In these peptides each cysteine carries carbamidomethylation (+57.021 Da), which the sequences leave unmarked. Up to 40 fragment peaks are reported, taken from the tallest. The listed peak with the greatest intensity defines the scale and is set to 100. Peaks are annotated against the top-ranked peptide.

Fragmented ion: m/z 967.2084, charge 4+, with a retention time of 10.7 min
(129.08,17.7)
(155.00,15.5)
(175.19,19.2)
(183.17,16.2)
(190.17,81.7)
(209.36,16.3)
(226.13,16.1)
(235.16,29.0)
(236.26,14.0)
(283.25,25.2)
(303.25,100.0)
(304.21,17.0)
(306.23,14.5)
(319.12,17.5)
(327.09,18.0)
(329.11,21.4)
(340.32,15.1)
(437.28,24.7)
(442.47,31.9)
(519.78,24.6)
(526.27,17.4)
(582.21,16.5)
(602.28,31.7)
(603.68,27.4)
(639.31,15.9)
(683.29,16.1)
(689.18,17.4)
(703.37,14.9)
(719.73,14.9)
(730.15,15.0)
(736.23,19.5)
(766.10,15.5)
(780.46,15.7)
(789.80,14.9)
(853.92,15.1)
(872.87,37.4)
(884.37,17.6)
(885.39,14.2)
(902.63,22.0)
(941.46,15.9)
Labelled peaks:
mz,ion
175.19,y1
190.17,b1
303.25,y2
319.12,b2
519.78,y10(2+)
582.21,b5-H2O
602.28,y5
853.92,y17(2+)
884.37,y8
902.63,y18(2+)
941.46,y9
Candidate sequences:
1. (ac)-M(ox)EPPSCIQDEPFPHPLEPEPGVSAQPGPGKPSDKR [90%]
Chemical formula: C168H257N45O56S2
Theoretical neutral mass: 3864.8087 Da
Precursor error: -1.1 ppm
Matched intensity: 40%
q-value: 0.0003
Order not shown by the fragments: P3-E17, E19-Q25, P28-K30, P31-D33

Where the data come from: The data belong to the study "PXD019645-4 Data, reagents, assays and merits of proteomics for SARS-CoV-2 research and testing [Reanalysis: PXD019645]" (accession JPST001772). The digestion used trypsin. For these measurements the instrument was Orbitrap Fusion Lumos. Expect fragment mass errors of up to 0.5 m/z.